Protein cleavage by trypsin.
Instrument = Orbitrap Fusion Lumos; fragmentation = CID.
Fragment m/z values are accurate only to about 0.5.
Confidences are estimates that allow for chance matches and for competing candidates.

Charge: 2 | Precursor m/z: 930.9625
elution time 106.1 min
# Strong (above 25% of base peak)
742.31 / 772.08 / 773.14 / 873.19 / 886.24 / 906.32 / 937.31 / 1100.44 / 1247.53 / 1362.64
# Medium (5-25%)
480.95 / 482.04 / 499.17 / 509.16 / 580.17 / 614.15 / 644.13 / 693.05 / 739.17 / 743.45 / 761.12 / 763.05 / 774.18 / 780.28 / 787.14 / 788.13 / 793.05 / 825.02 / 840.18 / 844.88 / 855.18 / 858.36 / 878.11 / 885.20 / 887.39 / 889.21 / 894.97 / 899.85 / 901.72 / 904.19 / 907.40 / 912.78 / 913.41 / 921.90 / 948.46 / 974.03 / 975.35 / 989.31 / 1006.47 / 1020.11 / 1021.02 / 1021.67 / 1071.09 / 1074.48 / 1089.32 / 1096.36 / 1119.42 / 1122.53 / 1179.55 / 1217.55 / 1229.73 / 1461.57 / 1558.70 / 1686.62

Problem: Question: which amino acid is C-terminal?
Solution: K = lysine.

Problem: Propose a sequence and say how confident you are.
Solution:
1. ATINVDFYPM[Oxidation]LAGSAFK | 99%

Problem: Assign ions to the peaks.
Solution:
499.17	b5
509.16	y5
580.17	y6
614.15	b6
844.88	y15²⁺
906.32	b8-H2O
907.40	b8-H2O M+1
921.90	p-H2O²⁺
937.31	y9
1100.44	y10
1247.53	y11
1362.64	y12
1461.57	y13

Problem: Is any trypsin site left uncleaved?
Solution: Zero.